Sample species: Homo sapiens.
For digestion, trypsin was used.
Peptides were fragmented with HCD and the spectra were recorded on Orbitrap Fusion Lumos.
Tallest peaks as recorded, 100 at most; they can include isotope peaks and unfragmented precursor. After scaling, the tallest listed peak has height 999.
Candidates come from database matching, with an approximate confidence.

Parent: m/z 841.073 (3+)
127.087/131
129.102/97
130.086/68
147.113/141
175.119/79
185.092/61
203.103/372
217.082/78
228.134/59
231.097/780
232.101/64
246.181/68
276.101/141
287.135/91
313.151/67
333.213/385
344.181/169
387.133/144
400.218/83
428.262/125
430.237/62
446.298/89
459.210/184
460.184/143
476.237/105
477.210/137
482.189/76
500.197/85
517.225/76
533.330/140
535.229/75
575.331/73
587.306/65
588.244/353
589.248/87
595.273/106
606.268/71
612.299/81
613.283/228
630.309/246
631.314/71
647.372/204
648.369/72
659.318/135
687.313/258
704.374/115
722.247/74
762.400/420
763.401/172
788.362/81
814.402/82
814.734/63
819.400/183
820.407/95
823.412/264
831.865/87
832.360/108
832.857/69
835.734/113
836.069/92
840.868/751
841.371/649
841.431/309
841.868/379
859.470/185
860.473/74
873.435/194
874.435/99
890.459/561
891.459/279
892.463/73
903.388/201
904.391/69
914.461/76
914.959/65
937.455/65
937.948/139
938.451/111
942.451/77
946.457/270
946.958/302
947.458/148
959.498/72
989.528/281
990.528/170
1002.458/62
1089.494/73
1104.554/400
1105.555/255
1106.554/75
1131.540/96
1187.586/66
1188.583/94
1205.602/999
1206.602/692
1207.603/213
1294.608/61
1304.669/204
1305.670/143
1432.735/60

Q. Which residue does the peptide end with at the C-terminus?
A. Lysine, K.

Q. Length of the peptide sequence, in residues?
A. Residues: 22.

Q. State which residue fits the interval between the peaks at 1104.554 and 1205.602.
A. With a residue mass of 101.048, threonine (T) matches the gap of 101.048.

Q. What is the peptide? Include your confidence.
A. TEIDK(+43.01)PSQM(+15.99)QVTDVQDNSISVK
P(correct): 90%
Alternatives: none close

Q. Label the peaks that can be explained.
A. 147.113 is y1, 246.181 is y2, 333.213 is y3, 446.298 is y4, 533.330 is y5, 647.372 is y6, 762.400 is y7, 890.459 is y8, 989.528 is y9, 1104.554 is y10, 1205.602 is y11, 1304.669 is y12, 1432.735 is y13, 946.457 is y17++, 231.097 is b2, 344.181 is b3, 459.210 is b4, 630.309 is b5, 814.402 is b7, 942.451 is b8, 1089.494 is b9, 129.102 is y1-H2O, 130.086 is y1-NH3, 873.435 is y8-NH3, 1187.586 is y11-H2O, 1188.583 is y11-NH3, 937.455 is y17-H2O++, 937.948 is y17-NH3++, 612.299 is b5-H2O, 613.283 is b5-NH3, 203.103 is a2, 914.461 is a8, 185.092 is internal PS, 217.082 is internal TD, 228.134 is internal QV, 276.101 is internal QM(+15.99), 287.135 is internal DK(+43.01), 313.151 is internal PSQ, 400.218 is internal IDK(+43.01), 460.184 is internal PSQM(+15.99), 588.244 is internal PSQM(+15.99)Q, 687.313 is internal PSQM(+15.99)QV, 232.101 is b2 13C, 589.248 is internal PSQM(+15.99)Q 13C, 631.314 is b5 13C, 763.401 is y7 13C, 874.435 is y8-NH3 13C, 891.459 is y8 13C, 892.463 is y8 13C2, 938.451 is y17-NH3++ 13C, 946.958 is y17++ 13C, 947.458 is y17++ 13C2, 990.528 is y9 13C, 1105.555 is y10 13C, 1106.554 is y10 13C2, 1206.602 is y11 13C, 1207.603 is y11 13C2, 1305.670 is y12 13C